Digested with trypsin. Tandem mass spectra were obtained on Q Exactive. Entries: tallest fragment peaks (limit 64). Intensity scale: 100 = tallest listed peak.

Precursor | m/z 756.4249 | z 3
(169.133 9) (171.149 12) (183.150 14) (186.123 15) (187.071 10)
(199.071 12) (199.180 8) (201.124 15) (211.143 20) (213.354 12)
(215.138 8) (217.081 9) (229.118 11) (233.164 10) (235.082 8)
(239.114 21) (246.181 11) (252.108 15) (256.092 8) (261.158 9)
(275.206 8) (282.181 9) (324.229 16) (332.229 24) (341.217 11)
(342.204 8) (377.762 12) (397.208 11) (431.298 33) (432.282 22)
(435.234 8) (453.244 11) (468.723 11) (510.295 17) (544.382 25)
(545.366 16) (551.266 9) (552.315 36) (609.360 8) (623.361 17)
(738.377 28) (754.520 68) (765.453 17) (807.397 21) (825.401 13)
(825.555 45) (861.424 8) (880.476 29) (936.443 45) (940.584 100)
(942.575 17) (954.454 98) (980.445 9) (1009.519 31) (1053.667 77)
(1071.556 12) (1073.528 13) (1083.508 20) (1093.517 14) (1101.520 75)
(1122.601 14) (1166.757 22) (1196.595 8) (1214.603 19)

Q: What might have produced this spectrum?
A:
1. HTTIVADSEFLLDAPIIVGKK | 0.99

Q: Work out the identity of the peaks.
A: 183.150 = int(PI-CO); 186.123 = int(GK); 187.071 = int(AD); 199.071 = int(SE-H2O); 201.124 = int(LD-CO); 211.143 = int(PI); 215.138 = int(TI); 217.081 = int(SE); 229.118 = int(LD); 233.164 = int(FL-CO); 239.114 = b2; 261.158 = int(FL); 275.206 = y2; 282.181 = int(API); 324.229 = int(PII); 332.229 = y3; 342.204 = int(LLD); 377.762 = y7^2; 397.208 = int(LDAP); 431.298 = y4; 435.234 = b4-H2O; 453.244 = b4; 468.723 = b9-H2O^2; 544.382 = y5; 551.266 = b10^2; 552.315 = b5; 738.377 = b7; 754.520 = y7; 765.453 = y14^2; 807.397 = b8-H2O; 825.555 = y8; 936.443 = b9-H2O; 940.584 = y9; 954.454 = b9; 1053.667 = y10; 1073.528 = a10; 1083.508 = b10-H2O; 1101.520 = b10; 1166.757 = y11; 1196.595 = b11-H2O; 1214.603 = b11

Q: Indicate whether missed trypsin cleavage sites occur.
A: 1 left uncut: after K20.

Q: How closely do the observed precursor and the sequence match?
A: Theoretical m/z 756.4264; mass error -1.9 ppm.

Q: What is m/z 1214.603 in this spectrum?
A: mz=1214.603; ion=b11; description=the first 11 residues (HTTIVADSEFL), charge 1+

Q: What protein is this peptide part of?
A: Dolichyl-diphosphooligosaccharide--protein glycosyltransferase 48 kDa subunit (DPMN_119533, A0A9D4GLX7), residues 150 to 170.